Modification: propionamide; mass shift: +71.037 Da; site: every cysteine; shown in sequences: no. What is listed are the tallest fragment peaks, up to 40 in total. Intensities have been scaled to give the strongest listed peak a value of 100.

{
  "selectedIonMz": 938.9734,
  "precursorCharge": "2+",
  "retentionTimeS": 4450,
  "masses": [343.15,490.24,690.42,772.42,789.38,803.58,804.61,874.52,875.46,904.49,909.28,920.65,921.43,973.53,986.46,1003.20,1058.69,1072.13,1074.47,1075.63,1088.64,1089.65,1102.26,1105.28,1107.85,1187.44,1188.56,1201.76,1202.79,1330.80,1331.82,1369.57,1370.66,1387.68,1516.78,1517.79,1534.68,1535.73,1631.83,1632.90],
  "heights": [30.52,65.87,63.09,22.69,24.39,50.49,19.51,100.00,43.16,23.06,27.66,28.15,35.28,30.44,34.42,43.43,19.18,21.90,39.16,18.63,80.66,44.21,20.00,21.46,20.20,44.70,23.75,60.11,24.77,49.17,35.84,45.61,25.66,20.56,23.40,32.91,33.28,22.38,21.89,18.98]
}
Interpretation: NMDGEELDVALTVFPVK - 99%
Modified residues: none | Chemical formula: C83H133N19O28S | Intensity explained: 78% | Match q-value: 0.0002 | Neutral mass: 1875.932 Da
Fragment ions:
  343.15 y(3)
  490.24 y(4)
  690.42 y(6)
  772.42 b(7)-NH3
  789.38 b(7)
  803.58 y(7)
  804.61 y(7) 13C
  874.52 y(8)
  875.46 y(8) 13C
  904.49 b(8)
  973.53 y(9)
  1003.20 b(9)
  1074.47 b(10)
  1075.63 b(10) 13C
  1088.64 y(10)
  1089.65 y(10) 13C
  1187.44 b(11)
  1188.56 b(11) 13C
  1201.76 y(11)
  1202.79 y(11) 13C
  1330.80 y(12)
  1331.82 y(12) 13C
  1369.57 b(13)-H2O
  1387.68 b(13)
  1516.78 y(14)
  1534.68 b(14)
  1535.73 b(14) 13C
  1631.83 y(15) or b(15)

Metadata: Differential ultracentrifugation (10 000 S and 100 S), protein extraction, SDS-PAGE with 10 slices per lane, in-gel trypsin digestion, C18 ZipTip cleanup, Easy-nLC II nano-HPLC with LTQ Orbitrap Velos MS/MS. Proteolysis: trypsin. For these measurements the instrument was LTQ Orbitrap Velos and fragmentation was done by CID. Fragment masses are of low resolution, good to about 0.5 m/z.